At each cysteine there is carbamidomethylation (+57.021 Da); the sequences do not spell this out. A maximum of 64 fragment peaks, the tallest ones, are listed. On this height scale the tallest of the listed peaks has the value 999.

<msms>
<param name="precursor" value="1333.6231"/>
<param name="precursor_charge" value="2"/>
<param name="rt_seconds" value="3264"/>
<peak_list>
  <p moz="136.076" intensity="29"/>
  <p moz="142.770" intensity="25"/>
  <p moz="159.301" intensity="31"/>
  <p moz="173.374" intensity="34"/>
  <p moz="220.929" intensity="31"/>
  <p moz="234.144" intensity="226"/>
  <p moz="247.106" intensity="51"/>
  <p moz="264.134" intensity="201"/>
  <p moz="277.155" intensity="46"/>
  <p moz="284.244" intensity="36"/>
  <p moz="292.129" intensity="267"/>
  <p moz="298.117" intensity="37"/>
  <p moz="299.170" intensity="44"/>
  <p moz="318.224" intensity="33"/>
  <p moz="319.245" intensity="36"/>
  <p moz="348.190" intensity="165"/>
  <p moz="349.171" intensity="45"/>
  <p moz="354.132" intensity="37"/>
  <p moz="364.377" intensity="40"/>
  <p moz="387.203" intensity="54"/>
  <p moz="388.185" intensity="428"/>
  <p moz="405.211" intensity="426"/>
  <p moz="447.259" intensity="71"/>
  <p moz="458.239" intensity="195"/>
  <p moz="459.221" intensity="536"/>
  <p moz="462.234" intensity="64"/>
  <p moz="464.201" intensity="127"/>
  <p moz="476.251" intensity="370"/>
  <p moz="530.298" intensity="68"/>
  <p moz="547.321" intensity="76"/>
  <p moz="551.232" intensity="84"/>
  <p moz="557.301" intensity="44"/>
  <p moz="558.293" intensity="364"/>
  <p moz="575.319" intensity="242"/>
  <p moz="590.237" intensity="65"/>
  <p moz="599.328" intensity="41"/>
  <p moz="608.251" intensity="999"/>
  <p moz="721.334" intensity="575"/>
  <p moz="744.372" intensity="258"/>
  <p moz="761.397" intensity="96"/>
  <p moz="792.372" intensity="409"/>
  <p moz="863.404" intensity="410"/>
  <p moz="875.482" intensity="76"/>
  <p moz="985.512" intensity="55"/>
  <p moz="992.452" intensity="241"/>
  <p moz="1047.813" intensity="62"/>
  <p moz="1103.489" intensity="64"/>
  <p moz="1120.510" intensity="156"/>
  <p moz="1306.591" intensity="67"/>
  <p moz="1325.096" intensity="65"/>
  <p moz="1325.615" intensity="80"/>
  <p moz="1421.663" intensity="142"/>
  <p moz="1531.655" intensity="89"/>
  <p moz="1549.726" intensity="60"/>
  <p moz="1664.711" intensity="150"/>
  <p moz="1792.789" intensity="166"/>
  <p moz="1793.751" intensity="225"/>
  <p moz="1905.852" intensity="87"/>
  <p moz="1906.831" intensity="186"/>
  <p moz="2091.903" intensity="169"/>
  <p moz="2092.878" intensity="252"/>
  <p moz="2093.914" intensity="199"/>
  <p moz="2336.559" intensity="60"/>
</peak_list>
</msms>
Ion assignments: y2 +SK at 234.14 | y3 +D at 349.17 | y4 +D at 464.20 | y5 +S at 551.23 | y6 +G at 608.25 | y7 +L at 721.33 | y8 +A at 792.37 | y9 +A at 863.40 | y10 +E at 992.45 | y11 +Q at 1120.51 | y12 +W at 1306.59 | y17 at 1905.85 | y18 +W at 2091.90 | b2 +QY at 292.13 | b3 +L at 405.21 | b4 +A at 476.25 | b5 +V at 575.32 | b6 +W at 761.40 | y6-H2O at 590.24 | y11-NH3 at 1103.49 | y14-NH3 at 1531.66 | b3-H2O at 387.20 | b3-NH3 at 388.19 | b4-H2O at 458.24 | b4-NH3 at 459.22 | b5-H2O at 557.30 | b5-NH3 at 558.29 | b6-NH3 at 744.37 | b8-H2O at 985.51 | a2 at 264.13 | a5 at 547.32 | prec-NH3^2 at 1325.10 | internal YL at 277.16 | internal YLA at 348.19 | internal YLAV at 447.26 | imm Y at 136.08
Peptide call: QYLAVWIEDQNWQEAALGSDDSK
Reliability: 99%
Runners-up: n/a
PTMs: none
Formula: C118H172N30O41
Monoisotopic mass: 2665.2296 Da
Precursor mass error: +0.8 ppm
Matched intensity: 77%
Bond coverage: 16 of 22
Organism: Homo sapiens
Neutral mass: 2665.232 Da

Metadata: The material is from Homo sapiens. Cleavage enzyme: trypsin. Dissociation method: HCD.